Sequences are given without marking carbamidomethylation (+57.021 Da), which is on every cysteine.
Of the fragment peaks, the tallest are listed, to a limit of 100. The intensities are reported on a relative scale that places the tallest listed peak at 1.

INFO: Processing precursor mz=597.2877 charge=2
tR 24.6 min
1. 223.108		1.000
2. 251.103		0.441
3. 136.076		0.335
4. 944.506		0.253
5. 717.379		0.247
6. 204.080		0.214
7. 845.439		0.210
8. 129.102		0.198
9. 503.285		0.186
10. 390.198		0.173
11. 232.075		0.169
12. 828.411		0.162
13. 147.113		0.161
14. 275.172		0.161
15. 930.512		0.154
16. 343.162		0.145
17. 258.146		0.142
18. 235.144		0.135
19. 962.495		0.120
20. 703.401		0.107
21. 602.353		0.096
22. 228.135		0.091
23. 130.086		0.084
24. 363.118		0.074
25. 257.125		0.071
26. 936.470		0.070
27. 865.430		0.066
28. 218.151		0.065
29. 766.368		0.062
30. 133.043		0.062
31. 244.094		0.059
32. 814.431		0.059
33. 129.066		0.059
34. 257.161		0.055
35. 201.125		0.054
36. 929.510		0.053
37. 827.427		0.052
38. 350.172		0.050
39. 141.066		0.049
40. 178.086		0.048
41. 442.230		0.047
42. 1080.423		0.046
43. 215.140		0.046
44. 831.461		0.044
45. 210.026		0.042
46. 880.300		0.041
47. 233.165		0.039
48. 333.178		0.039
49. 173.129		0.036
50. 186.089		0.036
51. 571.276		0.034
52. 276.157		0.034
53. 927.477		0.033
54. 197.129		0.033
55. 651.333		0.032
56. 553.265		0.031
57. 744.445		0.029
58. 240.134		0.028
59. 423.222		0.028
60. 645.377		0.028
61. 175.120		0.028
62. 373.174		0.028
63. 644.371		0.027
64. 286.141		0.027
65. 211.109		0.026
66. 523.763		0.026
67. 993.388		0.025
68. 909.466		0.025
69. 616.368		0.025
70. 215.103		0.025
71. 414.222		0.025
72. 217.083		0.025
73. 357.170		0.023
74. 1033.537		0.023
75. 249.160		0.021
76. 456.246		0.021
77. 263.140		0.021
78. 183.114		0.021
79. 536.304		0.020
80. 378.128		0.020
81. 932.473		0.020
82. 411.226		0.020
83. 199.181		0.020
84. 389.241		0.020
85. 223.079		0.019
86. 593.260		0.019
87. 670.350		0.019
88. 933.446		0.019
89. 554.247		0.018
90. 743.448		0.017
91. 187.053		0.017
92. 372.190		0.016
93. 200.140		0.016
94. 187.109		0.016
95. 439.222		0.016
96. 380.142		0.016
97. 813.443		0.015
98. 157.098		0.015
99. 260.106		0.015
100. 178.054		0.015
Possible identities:
1) CAMQSLGLDAK (90%)
2) CAMQSLLGDAK (10%)
Modified residues: only the fixed ones
Error: +2.4 ppm
Backbone bonds with an ion: 9 of 10
Order taken from the database: G7-L8
Peak annotations, taking the likeliest candidate: y1 (147.113); y2 (218.151); y3 (333.178); y5 (503.285); y6 (616.368); y7 (703.401); y8 (831.461); y9 (962.495); y10 (1033.537); b2 (232.075); b3 (363.118); y1-H2O (129.102); y1-NH3 (130.086); y2-H2O (200.140); y2-NH3 (201.125); y8-H2O (813.443); y8-NH3 (814.431); a1 (133.043); a2 (204.080)

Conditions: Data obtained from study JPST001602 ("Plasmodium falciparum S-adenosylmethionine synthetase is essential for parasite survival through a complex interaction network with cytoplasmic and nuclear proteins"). Sample conditions: organism: Plasmodium falciparum; strain: NF54; extract: streptavidin pull-down of biotinylated proteins; method: nanoLC-MS/MS Orbitrap Exploris 480 DDA positive mode. The protease here was trypsin. Fragmentation was carried out by HCD.